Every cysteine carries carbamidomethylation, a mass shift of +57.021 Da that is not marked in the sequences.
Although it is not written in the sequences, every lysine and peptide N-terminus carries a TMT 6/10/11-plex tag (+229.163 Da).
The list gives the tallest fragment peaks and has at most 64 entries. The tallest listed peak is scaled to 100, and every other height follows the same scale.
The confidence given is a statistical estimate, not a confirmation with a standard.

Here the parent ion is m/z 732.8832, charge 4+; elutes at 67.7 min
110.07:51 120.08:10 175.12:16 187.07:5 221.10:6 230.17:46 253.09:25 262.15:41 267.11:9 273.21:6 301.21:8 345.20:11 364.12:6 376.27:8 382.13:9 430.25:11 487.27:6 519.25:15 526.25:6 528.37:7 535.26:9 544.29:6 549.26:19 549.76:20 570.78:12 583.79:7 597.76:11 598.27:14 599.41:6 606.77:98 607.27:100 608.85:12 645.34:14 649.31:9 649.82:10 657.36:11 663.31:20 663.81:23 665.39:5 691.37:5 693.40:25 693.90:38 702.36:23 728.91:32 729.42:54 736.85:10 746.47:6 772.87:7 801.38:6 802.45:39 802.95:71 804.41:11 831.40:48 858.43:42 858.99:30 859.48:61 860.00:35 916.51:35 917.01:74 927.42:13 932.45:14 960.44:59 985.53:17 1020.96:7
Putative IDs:
* AEGGTGEEHDLFAGLKPLEQESR (confident, 99%)
Mods: only the fixed ones
Calculated mass: 2927.5031 Da
Explained intensity: 81%
Cleavages seen: 17 of 22
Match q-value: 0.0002
Source protein: Zinc finger SWIM domain-containing protein 8 (Zswim8, Q3UHH1)
Location: 744-766
Precursor neutral mass: 2927.504 Da
Matched peaks:
110.07 51 immonium H
120.08 10 immonium F
175.12 16 y1
187.07 5 int(EG)
221.10 6 none
230.17 46 whole tag
253.09 25 int(HD)
262.15 41 y2
267.11 9 int(EH)
273.21 6 a1
301.21 8 b1
345.20 11 none
364.12 6 int(EHD-H2O)
376.27 8 none
382.13 9 int(EHD)
430.25 11 b2
487.27 6 b3
519.25 15 y4
526.25 6 none
528.37 7 int(GLK)
535.26 9 none
544.29 6 b4
549.26 19 b9++
549.76 20 b9++ isotope
570.78 12 none
583.79 7 none
597.76 11 b10-H2O++
598.27 14 b10-H2O++ isotope
599.41 6 none
606.77 98 b10++
607.27 100 b10++ isotope
608.85 12 none
645.34 14 b5
649.31 9 none
649.82 10 none
657.36 11 none
663.31 20 b11++
663.81 23 b11++ isotope
665.39 5 none
691.37 5 none
693.40 25 y10++
693.90 38 y10++ isotope
702.36 23 b6
728.91 32 y11++
729.42 54 y11++ isotope
736.85 10 b12++
746.47 6 none
772.87 7 none
801.38 6 none
802.45 39 y12++
802.95 71 y12++ isotope
804.41 11 none
831.40 48 b7
858.43 42 y7
858.99 30 y13++
859.48 61 none
860.00 35 none
916.51 35 y14++
917.01 74 y14++ isotope
927.42 13 none
932.45 14 a8
960.44 59 b8
985.53 17 none
1020.96 7 none

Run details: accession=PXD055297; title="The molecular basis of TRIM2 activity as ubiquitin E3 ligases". The study covers Homo sapiens and Mus musculus. Recorded for this sample: method: TMT isobaric labelling, high pH reversed-phase fractionation, nanoLC-MS/MS DDA; fraction: fraction 10. Proteins were proteolysed with trypsin. Precursor fragmentation: HCD.